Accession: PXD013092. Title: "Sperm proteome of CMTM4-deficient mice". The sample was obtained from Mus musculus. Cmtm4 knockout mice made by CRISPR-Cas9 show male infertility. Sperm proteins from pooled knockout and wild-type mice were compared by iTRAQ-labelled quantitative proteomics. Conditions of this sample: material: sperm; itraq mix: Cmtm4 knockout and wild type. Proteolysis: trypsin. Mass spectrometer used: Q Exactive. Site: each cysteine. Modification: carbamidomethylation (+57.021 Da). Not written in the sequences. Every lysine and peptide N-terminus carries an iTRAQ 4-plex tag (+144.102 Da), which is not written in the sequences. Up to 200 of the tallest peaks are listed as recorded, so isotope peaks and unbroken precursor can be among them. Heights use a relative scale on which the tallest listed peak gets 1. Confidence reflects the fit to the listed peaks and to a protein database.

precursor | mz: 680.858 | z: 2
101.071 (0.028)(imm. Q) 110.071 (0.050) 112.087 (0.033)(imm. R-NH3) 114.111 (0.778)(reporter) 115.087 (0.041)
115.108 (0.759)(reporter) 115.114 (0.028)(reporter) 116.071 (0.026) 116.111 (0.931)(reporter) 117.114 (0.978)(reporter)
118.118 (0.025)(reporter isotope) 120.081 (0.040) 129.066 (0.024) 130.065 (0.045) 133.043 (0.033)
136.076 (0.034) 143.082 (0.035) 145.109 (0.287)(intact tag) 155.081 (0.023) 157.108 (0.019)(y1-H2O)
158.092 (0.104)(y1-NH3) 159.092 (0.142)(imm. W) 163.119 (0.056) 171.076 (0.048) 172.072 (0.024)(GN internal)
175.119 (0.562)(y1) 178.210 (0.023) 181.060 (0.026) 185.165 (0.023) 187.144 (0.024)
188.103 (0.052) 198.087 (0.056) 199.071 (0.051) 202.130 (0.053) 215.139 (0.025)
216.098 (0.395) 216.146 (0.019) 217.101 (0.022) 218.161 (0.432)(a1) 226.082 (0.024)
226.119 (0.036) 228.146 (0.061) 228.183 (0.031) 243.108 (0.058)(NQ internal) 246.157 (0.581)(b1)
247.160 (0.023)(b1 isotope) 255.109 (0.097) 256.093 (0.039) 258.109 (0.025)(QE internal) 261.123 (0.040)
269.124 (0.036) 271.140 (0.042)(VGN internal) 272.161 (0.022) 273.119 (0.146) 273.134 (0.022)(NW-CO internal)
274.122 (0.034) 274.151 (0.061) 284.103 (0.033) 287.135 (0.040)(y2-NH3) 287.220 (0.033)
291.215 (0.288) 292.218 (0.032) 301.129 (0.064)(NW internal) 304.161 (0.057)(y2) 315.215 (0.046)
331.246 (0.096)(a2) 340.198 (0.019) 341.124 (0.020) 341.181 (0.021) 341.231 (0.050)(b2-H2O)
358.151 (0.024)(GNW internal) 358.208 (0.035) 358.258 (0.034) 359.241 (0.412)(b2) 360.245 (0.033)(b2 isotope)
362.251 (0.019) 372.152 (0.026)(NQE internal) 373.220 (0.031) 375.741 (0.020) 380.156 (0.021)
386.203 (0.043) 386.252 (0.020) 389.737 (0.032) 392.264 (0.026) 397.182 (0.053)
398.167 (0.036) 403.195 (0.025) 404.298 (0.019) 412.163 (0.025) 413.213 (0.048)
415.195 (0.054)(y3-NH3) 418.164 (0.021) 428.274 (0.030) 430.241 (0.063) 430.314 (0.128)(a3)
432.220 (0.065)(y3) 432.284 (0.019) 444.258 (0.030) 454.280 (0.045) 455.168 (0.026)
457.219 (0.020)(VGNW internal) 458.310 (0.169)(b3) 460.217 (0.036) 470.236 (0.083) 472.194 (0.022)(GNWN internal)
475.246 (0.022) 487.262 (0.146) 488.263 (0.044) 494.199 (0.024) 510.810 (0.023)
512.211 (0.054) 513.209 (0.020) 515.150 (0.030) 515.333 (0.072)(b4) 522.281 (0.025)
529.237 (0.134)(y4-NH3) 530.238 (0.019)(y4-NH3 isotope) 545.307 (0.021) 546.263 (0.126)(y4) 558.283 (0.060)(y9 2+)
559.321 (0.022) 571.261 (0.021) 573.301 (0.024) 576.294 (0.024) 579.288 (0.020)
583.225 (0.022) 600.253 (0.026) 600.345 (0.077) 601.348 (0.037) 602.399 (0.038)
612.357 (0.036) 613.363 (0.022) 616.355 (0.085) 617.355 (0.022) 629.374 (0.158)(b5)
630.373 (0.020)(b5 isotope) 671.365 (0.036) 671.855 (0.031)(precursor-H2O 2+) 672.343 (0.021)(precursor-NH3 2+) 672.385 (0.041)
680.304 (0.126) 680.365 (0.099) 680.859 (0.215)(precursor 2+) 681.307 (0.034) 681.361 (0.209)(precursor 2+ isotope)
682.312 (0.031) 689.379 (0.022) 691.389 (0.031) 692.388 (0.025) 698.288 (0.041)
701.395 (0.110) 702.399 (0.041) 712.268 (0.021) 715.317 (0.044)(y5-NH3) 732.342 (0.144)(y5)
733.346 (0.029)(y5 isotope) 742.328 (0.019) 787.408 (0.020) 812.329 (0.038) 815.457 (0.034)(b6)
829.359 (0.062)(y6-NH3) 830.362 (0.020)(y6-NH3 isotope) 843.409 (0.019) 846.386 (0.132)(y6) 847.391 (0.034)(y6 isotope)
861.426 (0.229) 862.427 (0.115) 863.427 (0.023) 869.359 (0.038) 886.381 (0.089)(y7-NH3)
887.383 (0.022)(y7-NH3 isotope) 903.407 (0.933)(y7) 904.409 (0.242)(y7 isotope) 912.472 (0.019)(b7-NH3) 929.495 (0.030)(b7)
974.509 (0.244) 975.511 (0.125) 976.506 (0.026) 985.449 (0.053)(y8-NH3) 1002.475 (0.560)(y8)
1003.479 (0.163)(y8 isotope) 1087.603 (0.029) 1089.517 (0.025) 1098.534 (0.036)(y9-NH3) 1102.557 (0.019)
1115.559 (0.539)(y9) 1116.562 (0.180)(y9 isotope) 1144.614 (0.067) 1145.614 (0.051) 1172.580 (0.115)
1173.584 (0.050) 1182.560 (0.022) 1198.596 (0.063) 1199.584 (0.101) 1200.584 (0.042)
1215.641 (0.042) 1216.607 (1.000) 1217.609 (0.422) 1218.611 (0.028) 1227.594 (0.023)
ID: TLVGNWNQER (confidence 99%)
PTMs: only the fixed ones | Calculated mass: 1359.7017 Da | Neutral mass: 1359.701 Da